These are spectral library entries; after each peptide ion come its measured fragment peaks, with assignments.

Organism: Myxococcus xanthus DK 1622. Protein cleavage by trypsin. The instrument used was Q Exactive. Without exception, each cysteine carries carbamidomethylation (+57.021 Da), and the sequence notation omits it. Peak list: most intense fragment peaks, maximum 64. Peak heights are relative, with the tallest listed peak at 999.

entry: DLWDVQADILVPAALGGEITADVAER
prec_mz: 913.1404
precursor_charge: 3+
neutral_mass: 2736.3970
mz: [201.123, 229.119, 240.135, 246.090, 263.139, 274.188, 302.114, 353.218, 359.178, 375.200, 474.268, 530.225, 531.286, 596.305, 620.820, 629.293, 660.332, 715.415, 735.386, 755.403, 761.381, 786.384, 828.384, 843.469, 874.467, 943.424, 1003.514, 1056.500, 1057.584, 1060.530, 1117.546, 1169.581, 1190.072, 1230.641, 1339.693, 1469.756]
I: [257, 216, 647, 142, 108, 88, 100, 122, 76, 152, 397, 318, 271, 129, 118, 147, 373, 94, 258, 86, 629, 125, 91, 142, 311, 139, 111, 251, 92, 457, 999, 125, 146, 326, 122, 578]
label: ["a2", "b2", "int PAA", null, null, null, "int WD", "int PAAL", null, "y3", "y4", "b4", null, null, null, "b5", "y6", null, "y15++", null, "y7", null, "b7", null, "y8", "b8", "y9", "b9", null, "y10", "y11", "b10", null, "y12", null, "y15"]
How sure: very strong

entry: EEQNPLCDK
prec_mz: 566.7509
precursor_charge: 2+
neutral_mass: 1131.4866
mz: [84.045, 84.081, 86.097, 101.071, 102.055, 110.072, 129.066, 129.102, 147.113, 155.081, 157.134, 167.082, 169.097, 173.092, 175.119, 181.061, 183.149, 185.128, 195.076, 198.087, 199.071, 201.087, 211.145, 213.087, 216.098, 226.083, 231.097, 240.098, 241.082, 243.109, 246.155, 258.108, 259.092, 262.139, 316.657, 322.187, 323.134, 327.129, 330.130, 351.131, 359.240, 369.141, 371.174, 420.152, 422.170, 428.706, 438.162, 456.173, 458.308, 466.156, 483.181, 486.203, 535.254, 587.351, 632.307, 715.409, 746.349, 802.441, 850.389, 857.382, 874.403, 913.471, 931.483, 948.468]
I: [482, 183, 378, 546, 495, 135, 105, 167, 170, 168, 65, 63, 107, 898, 365, 74, 99, 68, 166, 120, 75, 818, 81, 162, 69, 91, 240, 80, 452, 113, 203, 113, 125, 169, 127, 191, 61, 86, 72, 100, 275, 240, 101, 72, 547, 92, 119, 69, 242, 84, 90, 143, 173, 308, 999, 212, 235, 495, 62, 112, 61, 85, 378, 82]
label: ["E-H2O immonium", "K-NH3 immonium", "L/I immonium", "Q immonium", "a1", null, null, "y1-H2O", "y1", null, null, null, null, null, null, null, null, null, null, null, null, null, null, null, null, null, "a2", null, "b2-H2O", null, null, null, "b2", "y2", "y5++", null, null, null, null, null, null, "b3-H2O", "int PLC", null, "y3", "y7-H2O++", null, null, null, null, "b4-H2O", "int PLCD", "y4", null, "y5", null, "y6", null, null, "y7-NH3", "y7", null, null, null]
How sure: very strong

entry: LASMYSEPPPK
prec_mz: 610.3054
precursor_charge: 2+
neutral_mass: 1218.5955
mz: [86.097, 101.072, 102.055, 104.054, 110.072, 117.103, 120.081, 129.103, 130.050, 133.043, 136.076, 143.082, 147.077, 147.113, 157.134, 159.077, 169.098, 173.128, 175.119, 180.102, 181.097, 185.129, 191.085, 195.113, 199.108, 200.103, 201.086, 215.139, 218.114, 219.080, 226.155, 228.135, 244.165, 251.150, 254.150, 258.145, 265.118, 272.160, 275.172, 294.182, 304.161, 309.191, 310.175, 312.191, 327.202, 341.219, 346.211, 353.182, 355.071, 383.230, 420.261, 427.184, 438.272, 498.257, 526.252, 597.290, 598.291, 654.347, 817.408, 930.367, 948.442, 991.451, 1035.478, 1106.511]
I: [743, 115, 41, 71, 70, 44, 70, 103, 436, 43, 182, 135, 734, 73, 448, 42, 52, 38, 70, 42, 39, 424, 148, 51, 37, 55, 109, 171, 365, 79, 57, 68, 121, 39, 136, 57, 58, 214, 45, 46, 78, 39, 37, 37, 46, 250, 61, 42, 97, 82, 42, 214, 999, 38, 124, 109, 111, 150, 309, 53, 82, 57, 209, 55]
label: ["L/I immonium", null, "E immonium", "M immonium", null, null, null, "y1-H2O", null, null, "Y immonium", null, null, "y1", "a2", "int AS", null, null, null, null, null, "b2", "int SM-CO", "int PP", null, null, null, null, null, "int SM", "y2-H2O", null, "y2", null, "b3-H2O", null, null, "b3", null, null, null, null, null, null, null, "y3", null, null, null, null, "y4-H2O", null, "y4", null, null, null, null, "y6", "y7", null, "y8", null, "y9", "y10"]
How sure: very strong

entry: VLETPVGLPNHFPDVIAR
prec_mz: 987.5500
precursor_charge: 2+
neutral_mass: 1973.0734
mz: [169.134, 175.119, 185.165, 197.129, 213.087, 213.160, 230.114, 240.098, 241.081, 242.150, 246.156, 254.150, 258.109, 339.239, 342.202, 344.181, 353.183, 359.239, 367.235, 368.157, 369.140, 386.167, 401.287, 443.251, 454.229, 458.309, 466.310, 481.240, 482.224, 499.252, 583.309, 594.323, 595.307, 643.415, 668.363, 670.388, 678.383, 696.396, 766.422, 791.466, 809.478, 816.946, 817.454, 881.469, 901.506, 954.512, 969.498, 978.510, 1030.545, 1117.575, 1148.583, 1165.612, 1204.605, 1275.642, 1278.697, 1304.699, 1335.718, 1344.663, 1362.676, 1434.783, 1475.761, 1531.840, 1588.846, 1716.902]
I: [54, 201, 198, 77, 92, 230, 45, 84, 90, 58, 45, 105, 155, 99, 137, 63, 47, 51, 89, 90, 529, 255, 74, 112, 70, 224, 54, 132, 228, 130, 138, 49, 48, 56, 84, 327, 46, 58, 507, 68, 92, 190, 249, 58, 78, 81, 46, 234, 54, 155, 52, 999, 363, 306, 75, 82, 209, 47, 811, 57, 404, 443, 163, 54]
label: ["int PV-CO", "y1", "a2", "int PV", "int PD", "b2", null, null, null, null, "y2", "int PVG", null, null, "b3", "int LET", null, "y3", "int PVGL", null, null, null, null, "b4", null, "y4", null, null, null, null, "y10++", null, null, null, "y12++", "y6", "b7-H2O", "b7", "y14++", "b8-H2O", "b8", "y15++", "y7", "y16++", null, "y8", null, null, null, null, "y10-NH3", "y10", null, null, "y11", "b12", "y12", null, null, "y13", null, "y14", null, null]
How sure: strong